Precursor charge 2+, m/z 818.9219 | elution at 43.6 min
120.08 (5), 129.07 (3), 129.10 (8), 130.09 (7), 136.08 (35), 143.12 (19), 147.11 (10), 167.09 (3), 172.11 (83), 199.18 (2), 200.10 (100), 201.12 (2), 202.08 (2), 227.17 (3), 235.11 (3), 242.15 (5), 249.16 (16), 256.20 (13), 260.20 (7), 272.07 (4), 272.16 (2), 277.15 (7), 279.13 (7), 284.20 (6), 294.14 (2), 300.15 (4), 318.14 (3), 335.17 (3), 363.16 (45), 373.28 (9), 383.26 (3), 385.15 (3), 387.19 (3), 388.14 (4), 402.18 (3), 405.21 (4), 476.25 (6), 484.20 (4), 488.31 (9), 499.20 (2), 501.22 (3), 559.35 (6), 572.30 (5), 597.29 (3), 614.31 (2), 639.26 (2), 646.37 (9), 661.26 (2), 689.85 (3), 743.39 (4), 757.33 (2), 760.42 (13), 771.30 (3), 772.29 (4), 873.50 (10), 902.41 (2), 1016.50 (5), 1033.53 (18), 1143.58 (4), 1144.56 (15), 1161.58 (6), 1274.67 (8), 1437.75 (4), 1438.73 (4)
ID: [Carbamidomethyl]-AAYLQC[Carbamidomethyl]LNSADLLK
Match confidence: highly likely
Modifications: carbamidomethylation on the N-terminus and carbamidomethylation on C6; Share of listed intensity explained: 82%; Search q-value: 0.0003; Neutral mass: 1635.829 Da; Stretches of unproven order: none
What each peak is:
120.08 5 ?
129.07 3 b1
129.10 8 y1-H2O
130.09 7 y1-NH3
136.08 35 imm Y
143.12 19 ?
147.11 10 y1
167.09 3 ?
172.11 83 a2
199.18 2 int LL-CO
200.10 100 b2
201.12 2 ?
202.08 2 int NS
227.17 3 int LL
235.11 3 int AY
242.15 5 int LQ
249.16 16 int YL-CO
256.20 13 ?
260.20 7 y2
272.07 4 ?
272.16 2 ?
277.15 7 int YL
279.13 7 ?
284.20 6 ?
294.14 2 ?
300.15 4 int ADL
318.14 3 ?
335.17 3 a3
363.16 45 b3
373.28 9 y3
383.26 3 ?
385.15 3 ?
387.19 3 int SADL
388.14 4 int NSAD
402.18 3 int LQC[Carbamidomethyl]
405.21 4 int YLQ
476.25 6 b4
484.20 4 ?
488.31 9 y4
499.20 2 ?
501.22 3 ?
559.35 6 y5
572.30 5 y10-H2O(2+)
597.29 3 ?
614.31 2 ?
639.26 2 ?
646.37 9 y6
661.26 2 ?
689.85 3 ?
743.39 4 y7-NH3
757.33 2 ?
760.42 13 y7
771.30 3 ?
772.29 4 ?
873.50 10 y8
902.41 2 ?
1016.50 5 y9-NH3
1033.53 18 y9
1143.58 4 y10-H2O
1144.56 15 y10-NH3
1161.58 6 y10
1274.67 8 y11
1437.75 4 y12
1438.73 4 ?

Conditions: Sample conditions: genotype: wild type. Protein cleavage by trypsin. Fragmentation: HCD.